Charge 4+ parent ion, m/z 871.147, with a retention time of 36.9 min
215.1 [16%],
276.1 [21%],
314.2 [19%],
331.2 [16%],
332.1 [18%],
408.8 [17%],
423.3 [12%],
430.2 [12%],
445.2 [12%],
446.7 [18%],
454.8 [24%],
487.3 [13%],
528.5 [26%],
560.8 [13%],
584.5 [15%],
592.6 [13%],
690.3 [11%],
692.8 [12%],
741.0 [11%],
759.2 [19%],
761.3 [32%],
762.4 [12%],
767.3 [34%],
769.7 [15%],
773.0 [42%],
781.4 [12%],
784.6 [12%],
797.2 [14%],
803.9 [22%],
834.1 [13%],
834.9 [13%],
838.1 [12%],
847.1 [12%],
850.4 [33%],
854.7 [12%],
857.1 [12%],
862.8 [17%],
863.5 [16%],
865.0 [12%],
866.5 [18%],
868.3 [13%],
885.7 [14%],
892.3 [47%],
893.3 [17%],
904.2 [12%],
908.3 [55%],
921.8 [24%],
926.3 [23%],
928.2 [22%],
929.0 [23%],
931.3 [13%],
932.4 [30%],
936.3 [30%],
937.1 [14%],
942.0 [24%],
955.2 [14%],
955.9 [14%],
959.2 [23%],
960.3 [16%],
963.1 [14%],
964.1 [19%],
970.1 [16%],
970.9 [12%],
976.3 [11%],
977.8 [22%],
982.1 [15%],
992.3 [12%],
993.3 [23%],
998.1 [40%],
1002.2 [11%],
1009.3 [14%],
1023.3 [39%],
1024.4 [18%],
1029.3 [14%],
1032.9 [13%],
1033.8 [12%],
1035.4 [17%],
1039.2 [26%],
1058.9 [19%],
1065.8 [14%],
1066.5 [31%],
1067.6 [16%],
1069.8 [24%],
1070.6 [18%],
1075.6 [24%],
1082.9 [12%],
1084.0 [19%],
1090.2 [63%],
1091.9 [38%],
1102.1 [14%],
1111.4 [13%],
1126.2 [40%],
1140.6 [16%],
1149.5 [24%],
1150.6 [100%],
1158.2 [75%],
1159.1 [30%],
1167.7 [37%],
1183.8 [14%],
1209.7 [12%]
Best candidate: FRC[Carbamidomethyl]PEAMFQPSFLGM[Oxidation]ESAGIHETSYNSIMK
Confidence: more likely than not
Competing matches: FRC[Carbamidomethyl]PEAMFQPSFLGMESAGIHETSYNSIM[Oxidation]K, less likely
Too few site-determining ions to place the modification firmly.
Taxon: Caenorhabditis elegans
Peaks accounted for, assuming the first: y10 at 1209.7 | y15²⁺ at 834.1 | y17²⁺ at 936.3 | y18²⁺ at 992.3 | y21²⁺ at 1158.2 | b5 at 690.3 | b6 at 761.3 | b7 at 892.3 | b7²⁺ at 446.7 | b9 at 1167.7 | b9²⁺ at 584.5 | b15²⁺ at 908.3 | a2 at 276.1 | b6 13C at 762.4 | b7 13C at 893.3

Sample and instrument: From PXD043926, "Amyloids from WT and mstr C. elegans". Organism of origin: Caenorhabditis elegans. The sample: strain: N2; genotype: wild type; material: whole worms; time: young adult; extract: amyloid enrichment (water-recovered, NaCl-precipitated insoluble fraction). The enzyme used for digestion was trypsin. Spectra were recorded on Orbitrap Fusion Lumos using HCD fragmentation. Fragment masses are of low resolution, good to about 0.5 m/z.